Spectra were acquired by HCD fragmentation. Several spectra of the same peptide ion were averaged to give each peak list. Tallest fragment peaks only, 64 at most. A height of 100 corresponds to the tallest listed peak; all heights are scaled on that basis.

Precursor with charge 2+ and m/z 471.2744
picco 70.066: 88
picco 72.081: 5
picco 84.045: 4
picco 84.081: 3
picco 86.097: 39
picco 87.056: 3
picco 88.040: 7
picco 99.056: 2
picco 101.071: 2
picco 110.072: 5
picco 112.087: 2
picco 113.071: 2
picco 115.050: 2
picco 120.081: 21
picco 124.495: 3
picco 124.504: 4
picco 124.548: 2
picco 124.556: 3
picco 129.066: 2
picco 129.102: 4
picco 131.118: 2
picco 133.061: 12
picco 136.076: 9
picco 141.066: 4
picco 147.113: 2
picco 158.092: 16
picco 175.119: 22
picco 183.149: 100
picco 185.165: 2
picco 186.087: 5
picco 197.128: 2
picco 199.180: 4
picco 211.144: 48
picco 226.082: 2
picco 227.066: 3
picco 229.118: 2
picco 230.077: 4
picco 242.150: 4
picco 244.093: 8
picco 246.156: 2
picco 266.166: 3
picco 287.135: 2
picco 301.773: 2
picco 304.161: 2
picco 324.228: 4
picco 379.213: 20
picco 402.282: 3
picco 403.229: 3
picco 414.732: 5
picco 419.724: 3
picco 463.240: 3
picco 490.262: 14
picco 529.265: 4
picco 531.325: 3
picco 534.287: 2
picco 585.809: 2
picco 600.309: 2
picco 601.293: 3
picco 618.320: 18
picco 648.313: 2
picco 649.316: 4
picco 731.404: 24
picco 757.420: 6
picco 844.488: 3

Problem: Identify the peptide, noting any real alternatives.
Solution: PIIQSVER (confidence 0.99)

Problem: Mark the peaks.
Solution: 183.149: a2; 70.066: P immonium; 211.144: b2; 86.097: L/I immonium; 731.404: y6; 175.119: y1; 618.320: y5; 158.092: y1-NH3; 490.262: y4; 72.081: V immonium; 324.228: b3; 84.045: E-H2O immonium; 242.150: IQ internal; 601.293: y5-NH3; 403.229: y3; 844.488: y7; 287.135: y2-NH3; 304.161: y2; 600.309: y5-H2O; 112.087: R-NH3 immonium; 101.071: Q immonium; 229.118: VE internal

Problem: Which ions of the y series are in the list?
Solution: y1, y2, y3, y4, y5, y6 and y7.

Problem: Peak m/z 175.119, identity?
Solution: You are looking at y1 at m/z 175.119, which corresponds to the last residue (R), charge 1+.

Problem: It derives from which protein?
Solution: HTH-type transcriptional regulator XynR (xynR, P77300), residues 2 to 9.

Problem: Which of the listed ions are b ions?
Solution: b2 and b3.